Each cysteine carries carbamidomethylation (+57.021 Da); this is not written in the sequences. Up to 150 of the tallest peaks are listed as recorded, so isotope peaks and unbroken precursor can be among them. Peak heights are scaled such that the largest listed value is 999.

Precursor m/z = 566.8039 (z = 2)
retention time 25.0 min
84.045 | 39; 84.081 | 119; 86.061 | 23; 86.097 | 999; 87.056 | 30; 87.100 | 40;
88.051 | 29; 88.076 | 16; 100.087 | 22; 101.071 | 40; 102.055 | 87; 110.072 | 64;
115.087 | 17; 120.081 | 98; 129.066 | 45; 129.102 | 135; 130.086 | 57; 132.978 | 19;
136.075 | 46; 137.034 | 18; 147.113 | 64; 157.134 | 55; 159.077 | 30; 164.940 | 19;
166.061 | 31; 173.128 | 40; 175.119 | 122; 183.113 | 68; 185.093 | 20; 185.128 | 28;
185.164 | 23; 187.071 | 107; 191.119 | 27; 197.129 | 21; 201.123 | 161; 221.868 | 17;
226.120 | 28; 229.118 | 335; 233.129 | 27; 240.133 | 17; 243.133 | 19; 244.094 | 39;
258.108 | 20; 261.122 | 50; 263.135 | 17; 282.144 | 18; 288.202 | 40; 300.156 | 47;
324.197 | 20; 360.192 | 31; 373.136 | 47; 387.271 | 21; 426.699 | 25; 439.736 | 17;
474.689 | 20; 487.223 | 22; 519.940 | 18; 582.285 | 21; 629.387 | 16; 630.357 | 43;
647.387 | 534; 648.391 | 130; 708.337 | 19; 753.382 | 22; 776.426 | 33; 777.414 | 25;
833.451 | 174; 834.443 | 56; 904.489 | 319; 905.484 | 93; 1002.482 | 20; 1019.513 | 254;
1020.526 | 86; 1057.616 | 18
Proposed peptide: IDAGEPYVIR (0.99)
Modified residues: none | Chemical formula: C51H81N13O16 | Calculated monoisotopic mass: 1131.5924 Da | Precursor mass error: +0.7 ppm | Share of listed intensity explained: 73% | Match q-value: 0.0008 | Protein: Glutamate--tRNA ligase (gltX, E6MEH5) | Location: 151-160 | Species: Pseudoramibacter alactolyticus | Stretches of unproven order: P6-Y7
Peak labels: 84.045 -> imm E-H2O, 86.097 -> imm L/I, 87.100 -> imm L/I M+1, 101.071 -> int. AG-CO, 102.055 -> imm E, 129.066 -> int. AG, 136.075 -> imm Y, 159.077 -> int. DA-CO, 175.119 -> y1, 187.071 -> int. DA, 201.123 -> a2, 229.118 -> b2, 233.129 -> int. PY-CO, 244.094 -> int. DAG, 258.108 -> int. AGE, 261.122 -> int. PY, 282.144 -> b3-H2O, 288.202 -> y2, 300.156 -> b3, 324.197 -> y5²⁺, 360.192 -> int. PYV, 373.136 -> int. DAGE, 387.271 -> y3, 630.357 -> y5-NH3, 647.387 -> y5, 648.391 -> y5 M+1, 776.426 -> y6, 833.451 -> y7, 904.489 -> y8, 1002.482 -> y9-NH3, 1019.513 -> y9, 1020.526 -> y9 M+1

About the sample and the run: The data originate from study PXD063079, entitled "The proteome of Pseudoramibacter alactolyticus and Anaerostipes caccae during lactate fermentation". The study's record names Anaerostipes caccae and Pseudoramibacter alactolyticus. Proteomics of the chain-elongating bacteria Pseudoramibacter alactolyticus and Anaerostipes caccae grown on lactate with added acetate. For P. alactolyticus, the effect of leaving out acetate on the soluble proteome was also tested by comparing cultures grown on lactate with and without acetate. The sample: material: cells; time: mid-exponential phase. Digestion of the proteins employed trypsin. The mass spectrometer used was Q Exactive, with HCD as the fragmentation method.